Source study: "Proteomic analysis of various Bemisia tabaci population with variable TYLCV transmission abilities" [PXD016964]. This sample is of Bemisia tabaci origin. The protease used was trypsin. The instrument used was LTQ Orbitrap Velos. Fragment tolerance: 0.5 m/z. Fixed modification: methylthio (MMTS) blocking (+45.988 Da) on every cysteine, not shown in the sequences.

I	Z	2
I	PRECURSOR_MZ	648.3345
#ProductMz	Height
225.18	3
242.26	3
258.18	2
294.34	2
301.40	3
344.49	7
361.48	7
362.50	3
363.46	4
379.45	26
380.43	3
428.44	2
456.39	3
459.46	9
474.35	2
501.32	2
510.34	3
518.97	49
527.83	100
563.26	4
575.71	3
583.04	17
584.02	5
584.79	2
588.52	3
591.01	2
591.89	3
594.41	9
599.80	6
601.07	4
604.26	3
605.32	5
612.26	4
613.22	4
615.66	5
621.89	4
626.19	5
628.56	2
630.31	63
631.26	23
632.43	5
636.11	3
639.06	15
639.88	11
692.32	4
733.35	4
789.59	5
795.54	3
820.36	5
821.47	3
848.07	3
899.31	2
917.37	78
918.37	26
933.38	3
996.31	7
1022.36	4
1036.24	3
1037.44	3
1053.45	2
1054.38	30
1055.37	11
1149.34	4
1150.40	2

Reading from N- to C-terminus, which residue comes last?
The residue is lysine (K).

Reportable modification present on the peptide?
Nope.

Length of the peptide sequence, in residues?
Its length is 11 residues.

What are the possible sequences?
IQHPQESISEK
P(correct): 99%

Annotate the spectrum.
{"y5": 563.26, "y6": 692.32, "y8": 917.37, "y8^2": 459.46, "y9": 1054.38, "y9^2": 527.83, "b2": 242.26, "b3": 379.45, "b5": 604.26, "b6": 733.35, "b8": 933.38, "y2-H2O": 258.18, "y8-H2O": 899.31, "y9-H2O^2": 518.97, "y10-H2O^2": 583.04, "b2-NH3": 225.18, "precursor-H2O^2": 639.06, "b3 M+1": 380.43, "y8 M+1": 918.37, "y9 M+1": 1055.37}

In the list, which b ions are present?
b2, b3, b5, b6 and b8.

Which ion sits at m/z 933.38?
The peak at m/z 933.38 is the ion b8, which here means the first 8 residues (IQHPQESI), charge 1+.

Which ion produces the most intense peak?
m/z 527.83 is identified as y9^2, representing the last 9 residues (HPQESISEK), charge 2+.